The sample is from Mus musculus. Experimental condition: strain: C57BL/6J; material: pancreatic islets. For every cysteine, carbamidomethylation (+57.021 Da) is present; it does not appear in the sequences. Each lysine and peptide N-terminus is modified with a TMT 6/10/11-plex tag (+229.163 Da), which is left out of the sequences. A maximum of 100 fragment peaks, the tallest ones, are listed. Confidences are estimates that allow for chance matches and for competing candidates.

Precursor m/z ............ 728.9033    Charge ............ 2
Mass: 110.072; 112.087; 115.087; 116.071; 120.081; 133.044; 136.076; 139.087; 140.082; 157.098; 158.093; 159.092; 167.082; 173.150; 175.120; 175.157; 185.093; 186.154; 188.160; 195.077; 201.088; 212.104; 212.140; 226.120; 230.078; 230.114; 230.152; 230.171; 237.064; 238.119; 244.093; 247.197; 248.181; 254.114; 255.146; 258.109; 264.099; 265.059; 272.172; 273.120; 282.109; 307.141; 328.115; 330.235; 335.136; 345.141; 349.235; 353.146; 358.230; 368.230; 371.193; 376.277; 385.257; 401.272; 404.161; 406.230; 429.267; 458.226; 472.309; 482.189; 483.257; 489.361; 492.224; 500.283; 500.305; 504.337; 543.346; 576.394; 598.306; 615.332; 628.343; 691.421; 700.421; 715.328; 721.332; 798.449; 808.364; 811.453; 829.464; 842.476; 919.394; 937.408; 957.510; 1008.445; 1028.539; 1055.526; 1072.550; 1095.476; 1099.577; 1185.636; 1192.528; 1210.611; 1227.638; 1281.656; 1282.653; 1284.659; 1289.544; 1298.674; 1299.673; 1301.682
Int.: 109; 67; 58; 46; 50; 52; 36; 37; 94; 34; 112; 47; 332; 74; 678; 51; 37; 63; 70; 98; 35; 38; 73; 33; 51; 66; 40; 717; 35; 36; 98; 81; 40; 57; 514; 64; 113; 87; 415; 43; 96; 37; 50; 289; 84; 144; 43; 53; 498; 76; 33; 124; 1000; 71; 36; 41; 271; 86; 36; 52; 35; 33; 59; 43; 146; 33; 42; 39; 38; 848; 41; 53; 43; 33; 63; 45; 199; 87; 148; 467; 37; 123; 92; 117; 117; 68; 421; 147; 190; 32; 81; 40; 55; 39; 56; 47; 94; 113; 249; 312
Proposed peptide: QAAN(+0.98)LTQDLPR (0.99)
Mods: deamidation on N4
Monoisotopic mass: 1455.7884 Da
Error: +2.5 ppm
Protein match: Beta-1,3-glucosyltransferase (B3glct, Q8BHT6)
Position in protein: 75-85
Species: Mus musculus
Peaks accounted for: 112.087 [imm(R-17)]; 158.093 [y1-17]; 175.120 [y1]; 212.104 [int. TQ-18]; 230.114 [int. TQ]; 230.171 [whole tag]; 244.093 [int. QD]; 255.146 [y2-17]; 258.109 [int. AAN(+0.98)]; 272.172 [y2]; 330.235 [a1]; 345.141 [int. TQD]; 358.230 [b1]; 368.230 [y3-17]; 371.193 [int. AAN(+0.98)L]; 385.257 [y3]; 401.272 [a2]; 429.267 [b2]; 458.226 [int. N(+0.98)LTQ]; 472.309 [a3]; 483.257 [y4-17]; 500.283 [y4]; 500.305 [b3]; 598.306 [b4-17]; 615.332 [b4]; 628.343 [y5]; 811.453 [b6-18]; 829.464 [b6]; 842.476 [y7]; 1028.539 [y9]; 1055.526 [b8-17]; 1072.550 [b8]; 1099.577 [y10]; 1185.636 [b9]